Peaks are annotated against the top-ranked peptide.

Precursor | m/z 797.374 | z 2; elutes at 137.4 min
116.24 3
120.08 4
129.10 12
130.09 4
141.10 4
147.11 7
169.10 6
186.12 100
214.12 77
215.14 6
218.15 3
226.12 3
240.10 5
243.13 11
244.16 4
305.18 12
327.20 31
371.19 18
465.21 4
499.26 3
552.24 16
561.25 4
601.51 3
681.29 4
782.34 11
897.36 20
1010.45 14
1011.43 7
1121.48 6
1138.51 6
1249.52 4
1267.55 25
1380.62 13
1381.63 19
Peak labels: 147.11 y1+ | 218.15 y2+ | 305.18 y3+ | 465.21 y4+ | 552.24 y5+ | 681.29 y6+ | 782.34 y7+ | 897.36 y8+ | 1010.45 y9+ | 1138.51 y10+ | 1267.55 y11+ | 1380.62 y12+ | 214.12 b2+ | 327.20 b3+ | 129.10 y1-H2O+ | 130.09 y1-NH3+ | 1121.48 y10-NH3+ | 1249.52 y11-H2O+ | 186.12 a2+ | 215.14 int. IE-CO | 243.13 int. IE | 371.19 int. IEQ | 1381.63 y12+ isotope
Top hit: NVIEQLDTESC(+57.02)SAK [firm]
Mods: carbamidomethylation on C11
Formula: C64H108N18O27S
Measured neutral mass: 1592.733 Da
Order not shown by the fragments: N1-V2

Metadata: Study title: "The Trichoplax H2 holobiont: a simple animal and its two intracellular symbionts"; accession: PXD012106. Organism of origin: Trichoplax sp. H2. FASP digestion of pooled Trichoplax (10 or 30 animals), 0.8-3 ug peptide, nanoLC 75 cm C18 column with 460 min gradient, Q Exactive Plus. Sample details: material: whole animals. Peptides were generated by digestion with trypsin. The method of fragmentation was HCD.